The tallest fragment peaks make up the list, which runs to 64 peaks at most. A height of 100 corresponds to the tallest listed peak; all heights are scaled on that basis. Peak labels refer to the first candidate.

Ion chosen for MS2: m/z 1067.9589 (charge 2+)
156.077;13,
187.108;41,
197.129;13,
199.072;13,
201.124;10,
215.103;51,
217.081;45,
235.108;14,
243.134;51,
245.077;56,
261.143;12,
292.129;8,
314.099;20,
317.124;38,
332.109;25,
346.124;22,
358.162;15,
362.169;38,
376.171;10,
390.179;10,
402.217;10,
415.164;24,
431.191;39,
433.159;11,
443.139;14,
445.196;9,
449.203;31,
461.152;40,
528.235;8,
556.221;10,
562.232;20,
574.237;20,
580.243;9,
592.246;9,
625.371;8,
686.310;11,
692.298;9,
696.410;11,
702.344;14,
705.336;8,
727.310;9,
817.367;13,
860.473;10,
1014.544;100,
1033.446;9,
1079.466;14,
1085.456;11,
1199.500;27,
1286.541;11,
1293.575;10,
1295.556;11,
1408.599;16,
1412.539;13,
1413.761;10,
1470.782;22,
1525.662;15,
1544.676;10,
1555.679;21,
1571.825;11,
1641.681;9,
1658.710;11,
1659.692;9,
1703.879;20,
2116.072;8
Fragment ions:
261.143	y2
376.171	y3
592.246	y5
705.336	y6
1293.575	y12
1408.599	y13
1555.679	y14
215.103	b2
362.169	b3
449.203	b4
580.243	b5
727.310	b6
1085.456	b9
1199.500	b10
1286.541	b11
1658.710	b15
243.134	y2-H2O
358.162	y3-H2O
574.237	y5-H2O
1033.446	y10-NH3
431.191	b4-H2O
562.232	b5-H2O
1525.662	b14-H2O
1641.681	b15-NH3
187.108	a2
199.072	internal DT-H2O
201.124	internal SI
217.081	internal DT
235.108	internal FS
245.077	internal DE
314.099	internal DTD-H2O
332.109	internal DTD
346.124	internal TDE
461.152	internal DTDE
First choice: DVFSMFDKDNSGSIDTDEL - high, 99%
Elemental formula: C90H135N21O37S | Explained intensity: 61% | Bonds covered: 14 of 18 | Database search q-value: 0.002 | Specificity: one end was not made by the enzyme

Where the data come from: The specimen is from Nematostella vectensis. The protease used was trypsin. Source instrument: Q Exactive. Multiply charged fragments may be listed at their singly charged m/z, since the data were charge-deconvoluted.